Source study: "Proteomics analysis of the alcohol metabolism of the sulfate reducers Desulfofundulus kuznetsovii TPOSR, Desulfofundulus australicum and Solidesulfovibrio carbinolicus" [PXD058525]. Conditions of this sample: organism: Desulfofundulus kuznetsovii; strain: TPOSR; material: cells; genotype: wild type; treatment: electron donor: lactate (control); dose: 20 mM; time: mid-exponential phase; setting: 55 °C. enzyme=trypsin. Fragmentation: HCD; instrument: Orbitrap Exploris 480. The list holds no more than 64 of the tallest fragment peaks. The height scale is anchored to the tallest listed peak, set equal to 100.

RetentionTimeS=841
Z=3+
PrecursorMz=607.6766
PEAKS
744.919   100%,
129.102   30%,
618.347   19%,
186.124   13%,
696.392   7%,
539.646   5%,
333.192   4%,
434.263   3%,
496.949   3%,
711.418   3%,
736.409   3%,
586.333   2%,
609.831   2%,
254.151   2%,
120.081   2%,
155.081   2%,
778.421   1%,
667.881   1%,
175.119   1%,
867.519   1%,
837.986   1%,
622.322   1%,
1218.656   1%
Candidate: FGKPGVPGVDRPPTQLR - probable
Chemical formula: C82H133N25O22
Monoisotopic mass: 1820.0057 Da
Precursor mass error: +1.2 ppm
Matched intensity: 84%
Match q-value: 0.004
Protein: 2-oxoglutarate ferredoxin oxidoreductase subunit alpha (SAMN02745219_02100, A0A1M6HUB1)
Location: 205-221
Peptide ends: one end was not made by the enzyme
Order not shown by the fragments: F1-G2, P7-D10, P12-L16
Fragment assignments: 175.12 = y1, 711.42 = y6, 867.52 = y7, 434.26 = y7 2+, 618.35 = y11 2+, 667.88 = y12 2+, 696.39 = y13 2+, 744.92 = y14 2+, 496.95 = y14 3+, 539.65 = y15 3+, 333.19 = b3, 586.33 = b6, 1218.66 = y11-NH3, 609.83 = y11-NH3 2+, 736.41 = y14-NH3 2+, 155.08 = internal-PG, 186.12 = internal-GK, 254.15 = internal-PGV, 120.08 = imm(F)